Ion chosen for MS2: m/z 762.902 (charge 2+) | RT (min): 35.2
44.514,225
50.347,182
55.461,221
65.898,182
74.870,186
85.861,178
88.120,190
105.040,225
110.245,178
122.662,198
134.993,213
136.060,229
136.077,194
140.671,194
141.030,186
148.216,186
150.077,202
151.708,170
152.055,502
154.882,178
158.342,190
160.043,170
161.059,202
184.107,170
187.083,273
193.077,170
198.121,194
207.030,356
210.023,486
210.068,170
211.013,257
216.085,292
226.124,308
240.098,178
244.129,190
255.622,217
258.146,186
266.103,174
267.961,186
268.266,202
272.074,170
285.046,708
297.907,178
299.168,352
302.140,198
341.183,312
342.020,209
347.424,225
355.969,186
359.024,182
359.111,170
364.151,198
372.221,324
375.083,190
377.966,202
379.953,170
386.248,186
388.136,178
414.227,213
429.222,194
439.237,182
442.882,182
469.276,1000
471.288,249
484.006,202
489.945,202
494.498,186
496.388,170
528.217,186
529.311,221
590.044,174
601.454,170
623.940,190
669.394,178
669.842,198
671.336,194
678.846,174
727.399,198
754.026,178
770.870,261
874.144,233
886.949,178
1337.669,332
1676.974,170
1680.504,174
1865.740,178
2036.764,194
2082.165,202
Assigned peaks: 372.22 [y4] | 469.28 [y5] | 727.40 [y14++] | 299.17 [b3] | 258.15 [y3-NH3] | 1337.67 [y13-NH3]
Candidate sequences:
1. AVQESIDANKPPGAK - good
Formula: C65H109N19O23
Monoisotopic mass: 1523.7944 Da
Bond coverage: 4 of 14
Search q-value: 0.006
Protein match: Ribosomal protein (CHLRE_02g088900v5, A8I8Z4)
Location: 251-265
Organism: Chlamydomonas reinhardtii
Precursor neutral mass: 1523.789 Da
Order not shown by the fragments: V2-Q3, E4-K10, P12-K15

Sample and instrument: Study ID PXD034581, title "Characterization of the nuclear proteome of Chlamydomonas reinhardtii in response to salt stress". The sample was prepared from Chlamydomonas reinhardtii. For digestion, trypsin was used. These spectra were measured on maXis.